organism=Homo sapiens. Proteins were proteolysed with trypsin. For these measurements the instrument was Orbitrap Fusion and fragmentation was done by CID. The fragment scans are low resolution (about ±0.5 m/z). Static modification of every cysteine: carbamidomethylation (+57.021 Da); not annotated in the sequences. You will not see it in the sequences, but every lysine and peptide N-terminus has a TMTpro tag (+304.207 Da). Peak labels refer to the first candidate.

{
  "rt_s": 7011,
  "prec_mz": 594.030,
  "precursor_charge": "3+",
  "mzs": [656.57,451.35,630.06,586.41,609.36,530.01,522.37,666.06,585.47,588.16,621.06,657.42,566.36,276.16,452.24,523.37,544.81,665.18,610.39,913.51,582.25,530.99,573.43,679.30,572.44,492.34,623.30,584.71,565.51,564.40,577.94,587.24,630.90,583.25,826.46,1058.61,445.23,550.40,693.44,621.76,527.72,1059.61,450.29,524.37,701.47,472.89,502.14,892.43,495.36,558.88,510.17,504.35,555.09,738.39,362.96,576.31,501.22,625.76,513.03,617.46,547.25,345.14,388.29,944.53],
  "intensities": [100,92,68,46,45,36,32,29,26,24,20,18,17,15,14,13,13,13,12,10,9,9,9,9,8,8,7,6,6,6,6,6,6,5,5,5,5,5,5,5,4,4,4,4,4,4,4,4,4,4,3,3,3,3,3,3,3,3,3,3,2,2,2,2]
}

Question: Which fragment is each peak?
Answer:
ion	m/z
y1	451.35
y2	522.37
y3	609.36
b4	701.47
b6	944.53
b6++	472.89
b8	1058.61
b8++	530.01
b9++	586.41
b10++	630.06
b11++	665.18
y2-H2O	504.35
b10-H2O++	621.06
b11-H2O++	656.57
y1 13C	452.24
y2 13C	523.37
y3 13C	610.39
b8 13C	1059.61

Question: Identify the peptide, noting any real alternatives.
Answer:
  AVLLNEGGLSAK: 99%

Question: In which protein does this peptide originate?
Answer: Arachidonate 12-lipoxygenase, 12R-type (ALOX12B, O75342), residues 443 to 454.

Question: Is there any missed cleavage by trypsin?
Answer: None present.

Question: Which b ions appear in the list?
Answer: b4, b6, b8, b9, b10 and b11.

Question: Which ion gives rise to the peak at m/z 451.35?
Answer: mz=451.35; ion=y1; description=the last residue (K), charge 1+